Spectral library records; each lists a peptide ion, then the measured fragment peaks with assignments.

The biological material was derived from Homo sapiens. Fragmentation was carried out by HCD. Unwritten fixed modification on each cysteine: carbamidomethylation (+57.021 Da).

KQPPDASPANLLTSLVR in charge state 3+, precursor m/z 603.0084
(129.103,0.12)
(169.097,0.04) <b3-NH3^2>
(175.119,0.10) <y1>
(205.100,0.05)
(222.124,0.03)
(239.150,0.06) <b2-H2O>
(240.135,0.05) <b2-NH3>
(257.161,0.06) <b2>
(274.186,0.04) <y2>
(283.139,0.23) <int(PAN)>
(371.157,0.03) <int(PDAS)>
(387.271,0.04) <y3>
(396.225,0.06) <int(PANL)>
(450.199,0.04)
(468.210,0.12) <int(PPDAS)>
(474.303,0.26) <y4>
(503.754,0.06) <b10^2>
(542.333,0.03) <y10^2>
(560.295,0.05) <b11^2>
(560.798,0.05) <b11^2 iso1>
(575.352,1.00) <y5>
(607.836,0.03) <b12-H2O^2>
(637.332,0.05) <b6>
(688.436,0.76) <y6>
(706.351,0.11) <b7-H2O>
(707.342,0.06) <b7-NH3>
(724.361,0.38) <b7>
(750.346,0.10)
(775.926,0.04) <y15^2>
(776.441,0.06)
(801.518,0.18) <y7>
(863.426,0.05)
(892.456,0.17) <b9>
(893.443,0.04)
(915.565,0.27) <y8>
(986.597,0.06) <y9>
(1006.488,0.21) <b10>
(1007.505,0.06)
(1083.662,0.04) <y10>
(1119.578,0.06) <b11>
Estimated confidence: 0.99

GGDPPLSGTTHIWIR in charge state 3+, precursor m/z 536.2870
(110.072,0.11) <imm H>
(115.051,0.11) <b2>
(120.082,0.11)
(129.103,0.15)
(147.114,0.14)
(175.120,0.14) <y1>
(183.151,0.22)
(185.093,0.12)
(199.182,0.35)
(211.146,0.09)
(215.141,0.11)
(227.177,0.39)
(230.079,0.18) <b3>
(243.136,0.19)
(276.173,0.11)
(294.184,0.56)
(299.064,0.36)
(340.262,0.10)
(396.209,0.11)
(415.039,0.10)
(427.579,0.16)
(427.912,0.16)
(459.930,1.00) <y12^3>
(474.286,0.31) <y3>
(518.302,0.52)
(545.286,0.08)
(587.372,0.23) <y4>
(592.339,0.16) <y10^2>
(618.327,0.12)
(619.311,0.34)
(631.859,0.08) <y11-H2O^2>
(640.864,0.66) <y11^2>
(645.326,0.11)
(689.391,0.49) <y12^2>
(724.433,0.09) <y5>
(732.394,0.37)
(741.373,0.14)
(845.479,0.34)
(983.552,0.10) <y8>
(1070.582,0.28) <y9>
Estimated confidence: 0.99

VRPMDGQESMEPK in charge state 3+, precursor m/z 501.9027
(129.102,0.13) <y1-H2O>
(130.086,0.05) <y1-NH3>
(147.113,0.11) <y1>
(153.102,0.10)
(186.087,0.05) <int(GQ)>
(191.085,0.04)
(197.128,0.07)
(201.105,0.10) <int(PM-CO)>
(204.639,0.11)
(226.155,0.26) <y2-H2O>
(228.642,0.06)
(229.100,0.09) <int(PM)>
(239.150,0.86) <b2-NH3>
(241.082,0.07)
(244.165,1.00) <y2>
(256.177,0.48) <b2>
(261.090,0.05) <int(ME)>
(299.062,0.06)
(328.169,0.05)
(328.664,0.08) <b6^2>
(344.127,0.14) <int(PMD)>
(355.197,0.28) <y3-H2O>
(373.207,0.06) <y3>
(400.166,0.08)
(401.147,0.05) <int(PMDG)>
(418.175,0.09)
(456.274,0.10) <a4>
(484.270,0.19) <b4>
(504.249,0.13) <y4>
(529.207,0.05) <int(PMDGQ)>
(591.280,0.45) <y5>
(599.298,0.40) <b5>
(655.333,0.08)
(656.320,0.27) <b6>
(673.344,0.20)
(685.311,0.04)
(702.309,0.10) <y6-H2O>
(720.323,0.29) <y6>
(784.376,0.15) <b7>
(831.358,0.04) <y7-NH3>
Estimated confidence: 0.99

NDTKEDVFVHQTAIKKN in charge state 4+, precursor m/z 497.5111
(110.072,0.34) <imm H>
(115.051,0.19) <y1-H2O>
(120.081,0.71) <imm F>
(129.103,0.60)
(130.086,0.10)
(141.066,0.11)
(147.113,0.19)
(184.072,0.09)
(185.056,0.10)
(202.083,0.17) <a2>
(230.077,0.16) <b2>
(237.135,0.11) <int(VH)>
(389.251,0.41) <y3>
(470.273,0.45) <y8^2>
(478.747,0.10)
(491.298,0.16)
(502.334,0.28) <y4>
(519.807,0.40) <y9^2>
(553.308,0.13)
(564.830,0.26)
(573.372,0.12) <y5>
(584.826,0.11) <y10-NH3^2>
(586.657,0.22) <y15^3>
(586.991,0.29) <y15^3 iso1>
(588.344,0.11)
(593.341,1.00) <y10^2>
(618.993,0.19) <b16^3>
(625.000,0.43) <y16^3>
(627.227,0.10)
(638.330,0.10)
(642.876,0.15) <y11^2>
(644.249,0.17)
(674.425,0.16) <y6>
(686.259,0.15) <b6-NH3>
(700.396,0.12)
(700.884,0.12)
(703.287,0.18) <b6>
(756.404,0.11) <y13-NH3^2>
(764.911,0.28) <y13^2>
(802.483,0.22) <y7>
Estimated confidence: 0.99